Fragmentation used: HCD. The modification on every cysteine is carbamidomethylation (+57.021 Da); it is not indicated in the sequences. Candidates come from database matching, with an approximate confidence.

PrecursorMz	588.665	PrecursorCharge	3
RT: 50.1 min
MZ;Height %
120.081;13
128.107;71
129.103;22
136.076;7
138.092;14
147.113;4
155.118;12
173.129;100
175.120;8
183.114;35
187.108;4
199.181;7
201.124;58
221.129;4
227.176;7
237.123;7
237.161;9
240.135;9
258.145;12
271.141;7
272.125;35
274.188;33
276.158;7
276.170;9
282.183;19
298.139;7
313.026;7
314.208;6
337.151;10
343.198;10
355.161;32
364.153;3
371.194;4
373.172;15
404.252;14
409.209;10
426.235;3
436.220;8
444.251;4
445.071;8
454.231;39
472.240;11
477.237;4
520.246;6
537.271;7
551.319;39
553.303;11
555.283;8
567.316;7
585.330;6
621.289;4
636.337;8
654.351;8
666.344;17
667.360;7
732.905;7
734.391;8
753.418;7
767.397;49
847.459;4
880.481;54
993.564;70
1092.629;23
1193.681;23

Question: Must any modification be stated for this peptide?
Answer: Yes. What should be reported: deamidation on N5.

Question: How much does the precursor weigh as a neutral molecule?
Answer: The calculation (m/z − 1.00728) × 3 returns 1762.973 Da.

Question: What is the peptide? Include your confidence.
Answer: VTVGN(+0.98)VTVIITDFKEK
Est. probability: 99%
Competing matches: -

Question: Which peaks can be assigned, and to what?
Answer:
147.113,y1
276.158,y2
404.252,y3
551.319,y4
666.344,y5
767.397,y6
880.481,y7
993.564,y8
1092.629,y9
1193.681,y10
732.905,y13++
201.124,b2
472.240,b5
129.103,y1-H2O
258.145,y2-H2O
183.114,b2-H2O
282.183,b3-H2O
454.231,b5-H2O
553.303,b6-H2O
654.351,b7-H2O
753.418,b8-H2O
173.129,a2
199.181,II-CO internal
227.176,II internal
272.125,VGN(+0.98) internal
276.170,FK internal
314.208,TVI internal
364.153,TDF internal
371.194,VGN(+0.98)V internal
373.172,TVGN(+0.98) internal
477.237,ITDF internal
120.081,imm. F

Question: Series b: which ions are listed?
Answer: b2 and b5.